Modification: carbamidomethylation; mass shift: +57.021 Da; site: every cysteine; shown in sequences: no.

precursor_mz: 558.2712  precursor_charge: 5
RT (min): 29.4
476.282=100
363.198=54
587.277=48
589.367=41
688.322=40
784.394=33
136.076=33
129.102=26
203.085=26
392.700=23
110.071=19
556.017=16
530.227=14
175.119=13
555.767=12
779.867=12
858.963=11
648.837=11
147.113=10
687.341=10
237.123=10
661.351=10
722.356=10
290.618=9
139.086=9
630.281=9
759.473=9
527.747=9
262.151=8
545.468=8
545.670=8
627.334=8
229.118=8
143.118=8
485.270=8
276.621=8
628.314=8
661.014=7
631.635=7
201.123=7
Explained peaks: 110.071 = immonium H, 136.076 = immonium Y, 175.119 = y1, 201.123 = int(VE-CO), 229.118 = int(VE), 262.151 = y2, 363.198 = y3, 476.282 = y4, 545.468 = precursor-CH4SO^5, 545.670 = precursor-CH4SO^5 M+1, 589.367 = y5, 627.334 = y16+++, 661.014 = y17+++, 661.351 = y17+++ M+1, 759.473 = y7, 858.963 = y15++
Best candidate: M[+15.9949]MNGGHYTYSENRVEKDGLILTSR
Assignment confidence: tentative
Close rivals: MM[+15.9949]NGGHYTYSENRVEKDGLILTSR (tentative)
The fragments leave the site open.
From protein: Parkinson disease protein 7 (PARK7, Q99497)
Location: 133-156

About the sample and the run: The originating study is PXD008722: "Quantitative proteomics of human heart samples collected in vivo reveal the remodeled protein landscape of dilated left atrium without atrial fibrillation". The sample derives from Homo sapiens. Conditions of this sample: material: right atrium biopsy; clinical group: mitral valve regurgitation; fraction: 8. Proteins were digested with trypsin. Spectra were acquired by HCD fragmentation; the instrument was Q Exactive.